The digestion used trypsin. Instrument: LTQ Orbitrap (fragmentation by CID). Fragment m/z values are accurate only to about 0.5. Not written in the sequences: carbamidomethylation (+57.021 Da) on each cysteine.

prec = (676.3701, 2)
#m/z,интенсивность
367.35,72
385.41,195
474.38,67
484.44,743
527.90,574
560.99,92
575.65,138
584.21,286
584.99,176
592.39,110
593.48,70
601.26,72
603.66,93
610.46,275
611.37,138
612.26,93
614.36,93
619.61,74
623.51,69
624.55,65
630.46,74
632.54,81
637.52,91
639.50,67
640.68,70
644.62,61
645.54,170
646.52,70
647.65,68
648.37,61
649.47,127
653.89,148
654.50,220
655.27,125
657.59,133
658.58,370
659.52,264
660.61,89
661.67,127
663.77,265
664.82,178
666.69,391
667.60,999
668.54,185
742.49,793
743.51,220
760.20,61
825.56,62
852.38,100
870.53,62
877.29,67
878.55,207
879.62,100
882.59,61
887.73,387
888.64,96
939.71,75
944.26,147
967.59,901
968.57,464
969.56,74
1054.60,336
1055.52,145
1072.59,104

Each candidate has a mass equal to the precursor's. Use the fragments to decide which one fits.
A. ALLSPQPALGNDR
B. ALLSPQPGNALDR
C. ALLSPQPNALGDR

B: ALLSPQPGNALDR. b and y ions matched to peaks: 11 for A, 13 for B and 11 for C.

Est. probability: 99%
Matched peaks:
y4+: 474.38
y6+: 645.54
y7+: 742.49
y8+: 870.53
y9+: 967.59
y9++: 484.44
y10+: 1054.60
y10++: 527.90
b4+: 385.41
b6+: 610.46
b9+: 878.55
b4-H2O+: 367.35
b6-H2O+: 592.39
precursor-H2O++: 667.60
b6+ isotope: 611.37
y6+ isotope: 646.52
y7+ isotope: 743.51
b9+ isotope: 879.62
y9+ isotope: 968.57
y10+ isotope: 1055.52